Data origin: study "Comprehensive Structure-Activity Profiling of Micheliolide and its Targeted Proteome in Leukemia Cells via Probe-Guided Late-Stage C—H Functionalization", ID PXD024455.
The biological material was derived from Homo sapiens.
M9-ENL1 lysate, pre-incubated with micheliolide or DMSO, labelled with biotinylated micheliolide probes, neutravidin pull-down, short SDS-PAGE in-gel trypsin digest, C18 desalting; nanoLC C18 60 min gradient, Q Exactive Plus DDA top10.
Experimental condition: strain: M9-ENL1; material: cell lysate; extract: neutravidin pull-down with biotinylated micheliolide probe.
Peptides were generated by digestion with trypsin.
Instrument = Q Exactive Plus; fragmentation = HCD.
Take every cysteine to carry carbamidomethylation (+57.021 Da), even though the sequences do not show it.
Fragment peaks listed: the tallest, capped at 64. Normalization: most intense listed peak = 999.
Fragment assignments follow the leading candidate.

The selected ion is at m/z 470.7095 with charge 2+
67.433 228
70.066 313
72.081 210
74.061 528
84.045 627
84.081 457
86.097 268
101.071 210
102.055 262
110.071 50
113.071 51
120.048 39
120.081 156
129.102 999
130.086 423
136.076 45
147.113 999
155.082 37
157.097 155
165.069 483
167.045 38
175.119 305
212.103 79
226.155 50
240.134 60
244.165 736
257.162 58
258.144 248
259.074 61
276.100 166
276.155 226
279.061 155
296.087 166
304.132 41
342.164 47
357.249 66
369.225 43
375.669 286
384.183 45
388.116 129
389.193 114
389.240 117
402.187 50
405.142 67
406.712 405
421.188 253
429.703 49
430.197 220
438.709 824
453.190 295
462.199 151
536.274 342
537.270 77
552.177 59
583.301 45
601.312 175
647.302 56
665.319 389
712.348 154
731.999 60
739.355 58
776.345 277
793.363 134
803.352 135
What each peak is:
- Imm-E-H2O, 84.045
- Imm-K-NH3, 84.081
- Imm-L/I, 86.097
- Imm-Q, 101.071
- Imm-E, 102.055
- a1, 120.048
- y1-H2O, 129.102
- y1-NH3, 130.086
- y1, 147.113
- b2-CH4SO, 212.103
- y2-H2O, 258.144
- b2-NH3, 259.074
- b2, 276.100
- y2, 276.155
- b3-NH3, 388.116
- y3, 389.240
- b3, 405.142
- precursor-CH4SO(2+), 438.709
- precursor-NH3(2+), 462.199
- y4, 536.274
- b4, 552.177
- y5-H2O, 647.302
- y5, 665.319
- y6-NH3, 776.345
- y6, 793.363
Proposed sequence: M(+15.99)QEM(+15.99)LEK, almost certain
PTMs: oxidation on M1 and oxidation on M4 | Explained intensity: 54% | Cleavages seen: 6 of 6 | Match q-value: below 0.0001 | Measured neutral mass: 939.404 Da | Residues whose order the peaks leave open: none